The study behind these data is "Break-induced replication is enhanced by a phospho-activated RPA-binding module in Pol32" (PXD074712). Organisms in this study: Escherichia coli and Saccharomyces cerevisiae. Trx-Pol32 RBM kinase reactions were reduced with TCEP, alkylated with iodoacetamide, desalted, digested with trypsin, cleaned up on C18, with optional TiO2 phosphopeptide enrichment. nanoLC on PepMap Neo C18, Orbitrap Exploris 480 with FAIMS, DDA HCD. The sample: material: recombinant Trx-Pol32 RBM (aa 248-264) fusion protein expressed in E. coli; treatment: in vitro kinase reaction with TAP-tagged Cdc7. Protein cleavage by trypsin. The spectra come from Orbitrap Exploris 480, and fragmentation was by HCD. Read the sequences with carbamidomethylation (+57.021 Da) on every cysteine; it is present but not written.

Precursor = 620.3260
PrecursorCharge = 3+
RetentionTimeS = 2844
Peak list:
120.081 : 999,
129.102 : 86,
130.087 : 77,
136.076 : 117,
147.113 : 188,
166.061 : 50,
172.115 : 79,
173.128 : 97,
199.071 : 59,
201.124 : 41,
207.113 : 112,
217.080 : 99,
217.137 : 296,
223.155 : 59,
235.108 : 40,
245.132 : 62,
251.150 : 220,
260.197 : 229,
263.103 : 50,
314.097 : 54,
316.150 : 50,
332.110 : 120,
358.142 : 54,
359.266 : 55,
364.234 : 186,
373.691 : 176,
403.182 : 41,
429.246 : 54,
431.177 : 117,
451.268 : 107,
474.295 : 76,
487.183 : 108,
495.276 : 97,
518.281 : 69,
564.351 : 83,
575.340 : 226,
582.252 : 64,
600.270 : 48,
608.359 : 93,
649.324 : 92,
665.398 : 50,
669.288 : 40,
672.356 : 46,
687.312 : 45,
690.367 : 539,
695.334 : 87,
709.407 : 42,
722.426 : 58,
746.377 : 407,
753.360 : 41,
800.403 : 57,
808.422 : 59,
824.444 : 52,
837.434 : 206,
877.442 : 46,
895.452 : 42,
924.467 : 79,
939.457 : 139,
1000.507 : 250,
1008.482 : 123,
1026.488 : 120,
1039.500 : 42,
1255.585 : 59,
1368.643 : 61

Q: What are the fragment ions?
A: y1-H2O = 129.102; y1-NH3 = 130.087; immonium Y = 136.076; y1 = 147.113; a2 = 173.128; b2 = 201.124; y2 = 260.197; int. PME = 358.142; int. LLH = 364.234; y6++ = 373.691; b4 = 451.268; int. PMEE = 487.183; y4 = 518.281; b5 = 564.351; int. PMEEL = 600.270; y5 = 649.324; b6 = 665.398; b7 = 722.426; y6 = 746.377; b9 = 1000.507

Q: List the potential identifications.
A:
1. SLLHLTGYDLPMEELK [99%]

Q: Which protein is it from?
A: Transketolase 1 (tktA, P27302, Escherichia coli), residues 73 to 88.

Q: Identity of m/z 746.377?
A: Ion: y6. m/z: 746.377. Corresponds to the last 6 residues (PMEELK), charge 1+.

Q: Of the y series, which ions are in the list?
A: y1, y2, y4, y5 and y6.

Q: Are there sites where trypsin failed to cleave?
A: Missed cleavages: none.